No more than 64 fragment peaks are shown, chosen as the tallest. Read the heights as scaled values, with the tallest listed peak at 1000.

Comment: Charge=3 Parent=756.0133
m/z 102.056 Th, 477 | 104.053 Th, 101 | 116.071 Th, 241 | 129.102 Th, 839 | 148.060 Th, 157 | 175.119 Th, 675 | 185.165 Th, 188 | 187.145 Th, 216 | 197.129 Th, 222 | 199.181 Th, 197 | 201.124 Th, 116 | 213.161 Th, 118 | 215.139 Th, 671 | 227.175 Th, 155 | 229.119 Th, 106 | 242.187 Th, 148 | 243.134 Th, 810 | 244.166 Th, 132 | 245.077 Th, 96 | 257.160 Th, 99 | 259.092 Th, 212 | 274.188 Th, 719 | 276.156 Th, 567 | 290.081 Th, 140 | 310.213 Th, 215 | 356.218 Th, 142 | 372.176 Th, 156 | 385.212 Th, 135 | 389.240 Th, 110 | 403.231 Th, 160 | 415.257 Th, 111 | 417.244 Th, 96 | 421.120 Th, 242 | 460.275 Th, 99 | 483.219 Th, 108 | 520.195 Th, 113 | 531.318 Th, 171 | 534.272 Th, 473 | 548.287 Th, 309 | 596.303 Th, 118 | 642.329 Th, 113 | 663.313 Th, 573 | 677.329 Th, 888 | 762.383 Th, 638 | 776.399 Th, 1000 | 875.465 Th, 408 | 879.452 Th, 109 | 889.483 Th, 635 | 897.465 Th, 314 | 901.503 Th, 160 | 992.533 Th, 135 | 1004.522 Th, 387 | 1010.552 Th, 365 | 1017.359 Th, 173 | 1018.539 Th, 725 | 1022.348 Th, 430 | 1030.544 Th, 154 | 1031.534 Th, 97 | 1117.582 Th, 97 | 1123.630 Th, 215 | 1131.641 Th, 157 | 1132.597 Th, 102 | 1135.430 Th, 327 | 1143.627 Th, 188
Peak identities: none
Candidate: unidentified
Neutral mass: 2265.018 Da

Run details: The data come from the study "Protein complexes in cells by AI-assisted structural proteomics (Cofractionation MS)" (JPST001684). Sampled organism(s): Bacillus subtilis subsp. subtilis str. 168. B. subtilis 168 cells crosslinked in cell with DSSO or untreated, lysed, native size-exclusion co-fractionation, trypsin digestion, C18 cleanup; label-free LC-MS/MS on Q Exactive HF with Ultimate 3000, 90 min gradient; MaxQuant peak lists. Conditions of this sample: strain: 168. Digestion of the proteins employed trypsin.